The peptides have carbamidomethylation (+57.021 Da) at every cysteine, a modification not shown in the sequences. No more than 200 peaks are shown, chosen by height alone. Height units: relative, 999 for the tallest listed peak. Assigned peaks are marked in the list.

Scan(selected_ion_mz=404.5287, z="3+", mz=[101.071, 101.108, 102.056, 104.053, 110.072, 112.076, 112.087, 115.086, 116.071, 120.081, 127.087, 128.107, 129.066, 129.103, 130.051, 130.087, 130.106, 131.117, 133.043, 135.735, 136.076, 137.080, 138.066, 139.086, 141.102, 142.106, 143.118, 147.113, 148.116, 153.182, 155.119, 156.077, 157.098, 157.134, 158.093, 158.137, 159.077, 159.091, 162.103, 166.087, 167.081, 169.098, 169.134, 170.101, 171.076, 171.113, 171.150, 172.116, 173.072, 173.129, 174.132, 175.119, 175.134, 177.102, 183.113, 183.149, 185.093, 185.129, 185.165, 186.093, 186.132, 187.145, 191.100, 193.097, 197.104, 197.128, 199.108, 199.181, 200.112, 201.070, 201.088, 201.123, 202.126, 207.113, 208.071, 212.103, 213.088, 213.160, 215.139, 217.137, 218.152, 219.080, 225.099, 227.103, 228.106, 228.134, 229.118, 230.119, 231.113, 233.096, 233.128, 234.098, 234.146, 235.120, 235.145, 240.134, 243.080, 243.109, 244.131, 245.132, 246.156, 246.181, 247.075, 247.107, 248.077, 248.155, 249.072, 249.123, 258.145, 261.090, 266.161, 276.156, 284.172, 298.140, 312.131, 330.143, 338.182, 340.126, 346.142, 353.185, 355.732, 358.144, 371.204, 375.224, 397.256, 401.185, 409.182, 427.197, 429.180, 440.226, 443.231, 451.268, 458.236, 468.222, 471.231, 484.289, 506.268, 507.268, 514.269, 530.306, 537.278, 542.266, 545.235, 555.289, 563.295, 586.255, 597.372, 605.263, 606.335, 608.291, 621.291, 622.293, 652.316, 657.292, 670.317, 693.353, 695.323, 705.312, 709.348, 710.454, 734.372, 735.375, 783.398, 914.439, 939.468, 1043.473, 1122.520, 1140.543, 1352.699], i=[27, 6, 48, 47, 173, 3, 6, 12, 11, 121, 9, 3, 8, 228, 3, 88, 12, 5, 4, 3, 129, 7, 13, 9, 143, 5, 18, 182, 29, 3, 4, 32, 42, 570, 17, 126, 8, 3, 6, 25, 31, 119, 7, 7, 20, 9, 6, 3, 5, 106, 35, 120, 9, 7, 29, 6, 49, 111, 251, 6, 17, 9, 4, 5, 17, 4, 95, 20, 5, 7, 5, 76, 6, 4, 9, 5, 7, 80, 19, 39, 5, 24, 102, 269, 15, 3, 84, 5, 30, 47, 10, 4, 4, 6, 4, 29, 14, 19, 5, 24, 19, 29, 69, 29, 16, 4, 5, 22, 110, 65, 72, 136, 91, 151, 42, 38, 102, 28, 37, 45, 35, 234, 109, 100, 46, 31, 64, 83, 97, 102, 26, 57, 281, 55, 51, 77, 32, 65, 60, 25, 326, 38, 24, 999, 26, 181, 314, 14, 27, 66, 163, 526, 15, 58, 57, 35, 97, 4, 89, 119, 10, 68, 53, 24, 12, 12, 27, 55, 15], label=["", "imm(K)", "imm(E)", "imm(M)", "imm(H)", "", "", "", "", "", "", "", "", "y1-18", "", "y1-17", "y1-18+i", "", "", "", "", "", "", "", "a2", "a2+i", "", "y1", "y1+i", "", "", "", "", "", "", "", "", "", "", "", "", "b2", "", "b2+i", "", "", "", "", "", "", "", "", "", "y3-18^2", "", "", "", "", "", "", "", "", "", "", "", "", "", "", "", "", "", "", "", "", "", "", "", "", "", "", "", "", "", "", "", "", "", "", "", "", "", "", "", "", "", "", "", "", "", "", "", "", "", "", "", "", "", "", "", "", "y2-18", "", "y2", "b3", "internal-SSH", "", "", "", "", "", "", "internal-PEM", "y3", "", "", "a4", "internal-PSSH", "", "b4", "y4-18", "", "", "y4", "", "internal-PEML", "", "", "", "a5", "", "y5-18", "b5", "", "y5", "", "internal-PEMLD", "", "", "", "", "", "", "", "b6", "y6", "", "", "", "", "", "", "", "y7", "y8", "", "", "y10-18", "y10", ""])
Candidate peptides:
  APEMLDPSSHK: 0.99
Calculated monoisotopic mass: 1210.5652 Da
Source protein: non-specific serine/threonine protein kinase (Tb09.160.4770, Q38ES8)
Residues: 207-217
Protein's organism: Trypanosoma brucei
Order not fixed by the main ion series: none

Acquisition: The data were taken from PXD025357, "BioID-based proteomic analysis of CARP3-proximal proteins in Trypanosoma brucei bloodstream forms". The sample analysed here came from Trypanosoma brucei. Recorded for this sample: material: cells; time: bloodstream form. Protease: trypsin. Data were collected on Q Exactive. Peaks come from MaxQuant's processed lists, in which most multiply charged fragments are given as 1+.